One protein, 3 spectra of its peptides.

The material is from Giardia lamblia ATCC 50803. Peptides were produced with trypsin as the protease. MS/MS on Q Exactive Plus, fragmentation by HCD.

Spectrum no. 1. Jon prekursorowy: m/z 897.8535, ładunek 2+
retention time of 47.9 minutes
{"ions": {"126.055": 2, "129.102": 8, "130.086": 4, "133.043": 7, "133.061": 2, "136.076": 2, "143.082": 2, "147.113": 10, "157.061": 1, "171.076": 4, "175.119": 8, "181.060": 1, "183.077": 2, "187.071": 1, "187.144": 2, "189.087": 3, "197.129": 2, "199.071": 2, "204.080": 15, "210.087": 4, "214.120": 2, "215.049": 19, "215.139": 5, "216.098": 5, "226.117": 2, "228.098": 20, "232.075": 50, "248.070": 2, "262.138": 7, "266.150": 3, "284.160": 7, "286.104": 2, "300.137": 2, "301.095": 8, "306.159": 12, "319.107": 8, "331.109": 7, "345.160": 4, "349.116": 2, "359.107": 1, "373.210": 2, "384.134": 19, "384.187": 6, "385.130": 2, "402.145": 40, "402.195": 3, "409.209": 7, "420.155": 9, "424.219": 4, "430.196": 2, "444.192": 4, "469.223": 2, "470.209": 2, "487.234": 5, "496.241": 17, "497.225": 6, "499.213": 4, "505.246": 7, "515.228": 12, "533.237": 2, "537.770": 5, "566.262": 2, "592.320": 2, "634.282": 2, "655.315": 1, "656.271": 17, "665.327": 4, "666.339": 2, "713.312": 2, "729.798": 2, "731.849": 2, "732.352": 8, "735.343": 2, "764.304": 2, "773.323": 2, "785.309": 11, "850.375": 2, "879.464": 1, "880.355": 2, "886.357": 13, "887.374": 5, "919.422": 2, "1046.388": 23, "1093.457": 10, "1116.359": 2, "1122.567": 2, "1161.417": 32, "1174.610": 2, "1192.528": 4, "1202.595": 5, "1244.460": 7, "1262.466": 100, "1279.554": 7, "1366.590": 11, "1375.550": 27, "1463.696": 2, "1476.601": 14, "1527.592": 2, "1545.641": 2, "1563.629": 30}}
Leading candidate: AC(+57.02)STITDC(+57.02)TEC(+57.02)SFDK (99%)
Fragment matches: 129.10 (y1-H2O) | 130.09 (y1-NH3) | 133.04 (imm(C(cam))) | 147.11 (y1) | 171.08 (internal-ST-H2O) | 187.14 (internal-TI-CO) | 189.09 (internal-ST) | 197.13 (internal-TI-H2O) | 204.08 (a2) | 215.14 (internal-TI) | 232.08 (b2) | 248.07 (internal-C(+57.02)S) | 262.14 (y2) | 301.10 (b3-H2O) | 319.11 (b3) | 331.11 (internal-C(+57.02)ST-H2O) | 349.12 (internal-C(+57.02)ST) | 402.15 (b4-H2O) | 409.21 (y3) | 420.16 (b4) | 496.24 (y4) | 505.25 (a5) | 515.23 (b5-H2O) | 533.24 (b5) | 634.28 (b6) | 656.27 (y5) | 729.80 (y12-H2O²⁺) | 785.31 (y6) | 886.36 (y7) | 1046.39 (y8) | 1161.42 (y9) | 1244.46 (y10-H2O) | 1262.47 (y10) | 1375.55 (y11) | 1476.60 (y12) | 1563.63 (y13)
Probable second peptide in the scan: ESGGVSSVNEDNSIDMR, charge 2, m/z 898.39; its peaks: 175.12 (y1) | 306.16 (y2) | 430.20 (b5) | 735.34 (y6) | 850.38 (y7) | 1093.46 (y9) | 1192.53 (y10) | 1279.55 (y11) | 1366.59 (y12)

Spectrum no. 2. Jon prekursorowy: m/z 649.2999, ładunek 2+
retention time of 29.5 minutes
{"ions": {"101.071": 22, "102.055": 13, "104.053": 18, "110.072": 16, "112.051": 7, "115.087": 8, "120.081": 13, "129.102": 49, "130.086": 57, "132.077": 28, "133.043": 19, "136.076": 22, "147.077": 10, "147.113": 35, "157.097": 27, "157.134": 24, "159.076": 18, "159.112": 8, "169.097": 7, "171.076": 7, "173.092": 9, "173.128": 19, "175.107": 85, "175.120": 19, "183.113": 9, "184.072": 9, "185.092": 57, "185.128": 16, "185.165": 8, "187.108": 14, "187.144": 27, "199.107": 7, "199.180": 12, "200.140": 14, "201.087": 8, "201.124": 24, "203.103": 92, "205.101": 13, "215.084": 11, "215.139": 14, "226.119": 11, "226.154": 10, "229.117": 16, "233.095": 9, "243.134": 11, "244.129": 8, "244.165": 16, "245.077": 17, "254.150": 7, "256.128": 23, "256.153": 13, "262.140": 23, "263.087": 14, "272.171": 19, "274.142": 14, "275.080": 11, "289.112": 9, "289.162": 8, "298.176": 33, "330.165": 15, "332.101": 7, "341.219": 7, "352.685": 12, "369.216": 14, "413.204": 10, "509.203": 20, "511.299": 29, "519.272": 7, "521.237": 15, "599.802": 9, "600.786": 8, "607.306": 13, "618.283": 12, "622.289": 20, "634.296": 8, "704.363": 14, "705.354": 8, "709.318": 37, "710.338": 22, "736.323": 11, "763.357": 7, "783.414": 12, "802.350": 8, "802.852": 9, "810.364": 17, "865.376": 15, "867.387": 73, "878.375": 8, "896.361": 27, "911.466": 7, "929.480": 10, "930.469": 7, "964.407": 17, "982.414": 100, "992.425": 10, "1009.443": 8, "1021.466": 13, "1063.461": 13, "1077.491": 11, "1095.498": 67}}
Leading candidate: TTLDGTSTC(+57.02)VDK (99%)
Fragment matches: 129.10 (y1-H2O) | 130.09 (y1-NH3) | 133.04 (imm(C(cam))) | 147.11 (y1) | 159.08 (internal-GT) | 175.11 (a2) | 185.09 (b2-H2O) | 187.14 (internal-TL-CO) | 201.12 (internal-LD-CO) | 203.10 (b2) | 215.14 (internal-TL) | 229.12 (internal-LD) | 244.13 (y2-H2O) | 262.14 (y2) | 298.18 (b3-H2O) | 330.17 (internal-TLD) | 413.20 (b4-H2O) | 521.24 (y4) | 622.29 (y5) | 709.32 (y6) | 810.36 (y7) | 867.39 (y8) | 964.41 (y9-H2O) | 982.41 (y9) | 1077.49 (y10-H2O) | 1095.50 (y10)

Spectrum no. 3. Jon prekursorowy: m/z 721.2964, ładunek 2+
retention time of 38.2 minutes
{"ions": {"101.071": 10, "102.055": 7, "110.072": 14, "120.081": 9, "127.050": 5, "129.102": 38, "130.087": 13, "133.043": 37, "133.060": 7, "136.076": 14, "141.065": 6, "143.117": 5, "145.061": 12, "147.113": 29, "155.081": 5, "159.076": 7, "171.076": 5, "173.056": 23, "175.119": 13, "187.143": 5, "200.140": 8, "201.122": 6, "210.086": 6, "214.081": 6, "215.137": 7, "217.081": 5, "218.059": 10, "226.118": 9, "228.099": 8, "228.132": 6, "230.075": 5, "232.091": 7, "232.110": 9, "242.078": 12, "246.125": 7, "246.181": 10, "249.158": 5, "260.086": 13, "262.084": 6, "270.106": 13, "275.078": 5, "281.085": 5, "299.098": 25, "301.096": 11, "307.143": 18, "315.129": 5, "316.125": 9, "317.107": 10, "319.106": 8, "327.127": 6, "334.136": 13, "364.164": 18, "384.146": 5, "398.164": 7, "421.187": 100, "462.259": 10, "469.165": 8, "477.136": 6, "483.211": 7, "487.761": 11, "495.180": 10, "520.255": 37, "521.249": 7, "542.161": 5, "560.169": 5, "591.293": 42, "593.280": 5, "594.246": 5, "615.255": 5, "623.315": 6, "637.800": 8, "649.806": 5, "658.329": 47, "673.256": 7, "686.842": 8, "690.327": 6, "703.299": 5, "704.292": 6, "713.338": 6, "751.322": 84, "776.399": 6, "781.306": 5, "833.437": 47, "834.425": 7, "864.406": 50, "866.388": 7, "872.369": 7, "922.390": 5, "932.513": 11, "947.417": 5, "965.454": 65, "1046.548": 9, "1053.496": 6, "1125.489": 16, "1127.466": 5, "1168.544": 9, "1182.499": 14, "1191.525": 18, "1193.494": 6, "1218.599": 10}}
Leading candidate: DGSGC(+57.02)TLC(+57.02)AVGGC(+57.02)K (99%)
Fragment matches: 129.10 (y1-H2O) | 130.09 (y1-NH3) | 133.04 (imm(C(cam))) | 145.06 (a2) | 147.11 (y1) | 173.06 (b2) | 187.14 (internal-TL-CO) | 215.14 (internal-TL) | 218.06 (internal-GC(+57.02)) | 228.13 (internal-AVG) | 232.09 (a3) | 242.08 (b3-H2O) | 260.09 (b3) | 262.08 (internal-C(+57.02)T) | 299.10 (b4-H2O) | 301.10 (internal-GC(+57.02)T-H2O) | 307.14 (y2) | 317.11 (b4) | 319.11 (internal-GC(+57.02)T) | 364.16 (y3) | 421.19 (y4) | 477.14 (b5) | 520.26 (y5) | 591.29 (y6) | 673.26 (b7-H2O) | 751.32 (y7) | 864.41 (y8) | 965.45 (y9) | 1125.49 (y10) | 1182.50 (y11)

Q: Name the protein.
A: VSP (GL50803_00116477, A8BSC1, Giardia intestinalis).

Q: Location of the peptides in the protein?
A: ACSTITDCTECSFDK (241-255), TTLDGTSTCVDK (273-284), DGSGCTLCAVGGCK (602-615).

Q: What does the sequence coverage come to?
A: A total of 41 of 748 residues (5%).